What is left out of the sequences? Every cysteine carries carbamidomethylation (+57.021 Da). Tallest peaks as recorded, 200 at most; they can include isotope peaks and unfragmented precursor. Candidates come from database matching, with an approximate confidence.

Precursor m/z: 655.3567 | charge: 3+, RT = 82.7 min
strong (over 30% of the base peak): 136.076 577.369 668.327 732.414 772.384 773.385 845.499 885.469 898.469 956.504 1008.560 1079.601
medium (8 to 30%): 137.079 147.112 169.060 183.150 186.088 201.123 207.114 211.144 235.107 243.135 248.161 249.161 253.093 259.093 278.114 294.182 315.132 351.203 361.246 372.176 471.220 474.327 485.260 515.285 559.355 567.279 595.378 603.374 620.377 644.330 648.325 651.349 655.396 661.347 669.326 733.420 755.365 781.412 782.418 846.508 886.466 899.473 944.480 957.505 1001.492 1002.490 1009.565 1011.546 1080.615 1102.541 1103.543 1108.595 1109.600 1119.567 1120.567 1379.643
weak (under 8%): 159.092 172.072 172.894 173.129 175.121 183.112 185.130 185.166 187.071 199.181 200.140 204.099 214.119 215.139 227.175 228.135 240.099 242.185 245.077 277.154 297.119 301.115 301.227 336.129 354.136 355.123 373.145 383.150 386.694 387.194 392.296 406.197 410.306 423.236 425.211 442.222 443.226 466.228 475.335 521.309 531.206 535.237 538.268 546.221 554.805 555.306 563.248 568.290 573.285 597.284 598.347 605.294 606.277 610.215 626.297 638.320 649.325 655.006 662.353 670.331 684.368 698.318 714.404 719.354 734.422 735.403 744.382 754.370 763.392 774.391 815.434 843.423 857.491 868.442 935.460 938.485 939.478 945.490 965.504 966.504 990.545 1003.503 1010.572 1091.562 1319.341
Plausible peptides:
  KLSADEQIAYLEELITK: 99%
Modified residues: none
Calculated monoisotopic mass: 1963.0514 Da
Precursor mass error: -1.6 ppm
Bond coverage: 13 of 16
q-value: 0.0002
From protein: Enolase (eno, D8E0G3)
Observed mass: 1963.048 Da
Order taken from the database: K1-L2, S3-D5
Fragment annotation:
- 136.076: imm. Y
- 137.079: imm. Y 13C
- 147.112: y1
- 173.129: internal LS-CO
- 183.112: internal LS-H2O
- 185.130: internal IA
- 187.071: internal AD
- 199.181: internal LI-CO
- 201.123: internal LS
- 207.114: internal AY-CO
- 215.139: internal IT
- 227.175: internal LI
- 235.107: internal AY
- 242.185: b2
- 243.135: internal LE
- 245.077: internal DE
- 248.161: y2
- 249.161: internal YL-CO
- 259.093: internal EE
- 277.154: internal YL
- 301.227: a3
- 361.246: y3
- 372.176: internal LEE
- 386.694: b7++
- 387.194: b7++ 13C
- 406.197: internal YLE
- 474.327: y4
- 485.260: internal LEEL
- 515.285: b5
- 535.237: internal YLEE
- 603.374: y5
- 644.330: b6
- 714.404: y6-H2O
- 732.414: y6
- 733.420: y6 13C
- 734.422: y6 13C2
- 754.370: b7-H2O
- 755.365: b7-NH3
- 772.384: b7
- 773.385: b7 13C
- 774.391: b7 13C2
- 845.499: y7
- 846.508: y7 13C
- 868.442: b8-NH3
- 885.469: b8
- 886.466: b8 13C
- 938.485: b9-H2O
- 939.478: b9-NH3
- 956.504: b9
- 957.505: b9 13C
- 990.545: y8-H2O
- 1008.560: y8
- 1009.565: y8 13C
- 1010.572: y8 13C2
- 1079.601: y9
- 1102.541: b10-NH3
- 1103.543: b10-NH3 13C
- 1119.567: b10
- 1120.567: b10 13C

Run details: The specimen is from Segatella baroniae B14. Experimental condition: strain: B14; material: cells; medium: M2-B. The digestion used trypsin. The fragmentation method was HCD, and the measurements were made on Q Exactive HF.